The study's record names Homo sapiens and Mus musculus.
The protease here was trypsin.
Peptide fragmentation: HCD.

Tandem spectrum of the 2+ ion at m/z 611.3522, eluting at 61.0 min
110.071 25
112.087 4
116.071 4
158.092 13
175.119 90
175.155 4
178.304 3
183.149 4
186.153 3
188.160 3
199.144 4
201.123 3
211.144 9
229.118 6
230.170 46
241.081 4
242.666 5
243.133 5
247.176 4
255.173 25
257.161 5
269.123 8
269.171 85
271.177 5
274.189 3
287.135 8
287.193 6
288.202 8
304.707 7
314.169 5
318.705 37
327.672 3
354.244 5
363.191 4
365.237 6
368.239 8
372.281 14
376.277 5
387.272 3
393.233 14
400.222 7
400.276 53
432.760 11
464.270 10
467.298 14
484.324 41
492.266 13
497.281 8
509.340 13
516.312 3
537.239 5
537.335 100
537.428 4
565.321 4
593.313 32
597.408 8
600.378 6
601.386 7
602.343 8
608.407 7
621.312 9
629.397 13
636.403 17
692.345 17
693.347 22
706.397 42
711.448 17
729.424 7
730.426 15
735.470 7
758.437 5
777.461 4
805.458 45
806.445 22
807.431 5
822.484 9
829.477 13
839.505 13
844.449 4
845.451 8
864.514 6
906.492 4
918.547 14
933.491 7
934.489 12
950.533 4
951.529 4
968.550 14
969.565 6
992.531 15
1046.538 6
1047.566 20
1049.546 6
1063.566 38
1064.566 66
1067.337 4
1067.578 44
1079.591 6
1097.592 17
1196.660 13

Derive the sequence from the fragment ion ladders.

The precursor m/z of 611.3522 at charge 2+ translates to a neutral mass of 1220.690 Da.

Here is the y series, read from the C-terminus and starting from water plus a proton (19.018):
y1 175.119: +156.101 = R
y? 516.312: +341.193 = an unassigned stretch
y? 629.397: +113.085 = L/I
y? 758.437: +129.040 = E
y? 829.477: +71.040 = A
Gap from the last y ion to MH+: 392.22 = Y with the terminal +229.16

Reading from the N-terminal end, the b series starts at a proton (1.007):
b1 393.233: +392.226 = Y with the terminal +229.16
b2 464.270: +71.037 = A
b3 593.313: +129.043 = E
b4 706.397: +113.084 = L/I
b5 805.458: +99.061 = V
b6 918.547: +113.089 = L/I
What is left from the last b ion to MH+ less water: 285.14 = a gap, perhaps E + R, or V + W

From b 918.547, y 175.119 and the neutral mass: 129.04 = E

The sequence assigned to this spectrum is [TMT6plex]-YAELVLER, and its computed mass is 1220.697 Da. The mass differences alone cannot distinguish L from I.

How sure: confident
Fragment matches: 112.087 (imm R-17), 158.092 (y1-17), 175.119 (y1), 230.170 (whole tag), 287.135 (y2-17), 314.169 (int(AEL)), 365.237 (a1), 393.233 (b1), 400.222 (y3-17), 464.270 (b2), 516.312 (y4), 565.321 (a3), 593.313 (b3), 629.397 (y5), 706.397 (b4), 758.437 (y6), 805.458 (b5), 829.477 (y7), 918.547 (b6)